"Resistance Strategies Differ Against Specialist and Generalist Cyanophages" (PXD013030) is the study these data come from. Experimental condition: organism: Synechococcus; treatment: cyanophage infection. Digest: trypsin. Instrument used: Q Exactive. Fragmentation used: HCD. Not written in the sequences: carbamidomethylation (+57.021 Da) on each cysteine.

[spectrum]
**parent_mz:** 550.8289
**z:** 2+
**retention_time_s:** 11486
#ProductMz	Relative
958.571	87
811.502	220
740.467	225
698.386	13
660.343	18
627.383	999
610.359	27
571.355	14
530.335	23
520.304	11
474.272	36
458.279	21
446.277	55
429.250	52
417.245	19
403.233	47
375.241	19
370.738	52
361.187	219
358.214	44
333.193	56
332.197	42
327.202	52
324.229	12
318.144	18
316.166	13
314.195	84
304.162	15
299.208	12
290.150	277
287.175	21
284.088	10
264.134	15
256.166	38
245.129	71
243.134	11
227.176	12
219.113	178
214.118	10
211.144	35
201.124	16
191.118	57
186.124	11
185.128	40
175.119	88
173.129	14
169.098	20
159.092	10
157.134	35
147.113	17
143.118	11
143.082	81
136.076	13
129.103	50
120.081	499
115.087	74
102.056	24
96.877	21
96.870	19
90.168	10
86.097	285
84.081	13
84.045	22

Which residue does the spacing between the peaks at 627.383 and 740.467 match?
Gap 113.084: leucine or isoleucine (L/I), residue mass 113.084.

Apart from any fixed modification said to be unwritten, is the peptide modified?
No.

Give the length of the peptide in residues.
The peptide is 10 residues long.

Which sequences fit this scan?
AAFALPLLER - confident

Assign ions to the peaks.
84.045 = imm(E-H2O); 86.097 = imm(L/I); 102.056 = imm(E); 115.087 = a2; 120.081 = imm(F); 143.082 = b2; 157.134 = AL-CO internal; 175.119 = y1; 185.128 = AL internal; 191.118 = AF-CO internal; 211.144 = LP internal; 219.113 = AF internal; 227.176 = LL internal; 243.134 = LE internal; 290.150 = b3; 304.162 = y2; 314.195 = y5^2; 324.229 = LPL internal; 332.197 = FAL internal; 333.193 = a4; 361.187 = b4; 370.738 = y6^2; 403.233 = AFAL internal; 417.245 = y3; 429.250 = FALP internal; 446.277 = a5; 474.272 = b5; 530.335 = y4; 610.359 = y5-NH3; 627.383 = y5; 740.467 = y6; 811.502 = y7; 958.571 = y8

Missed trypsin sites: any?
No site was missed.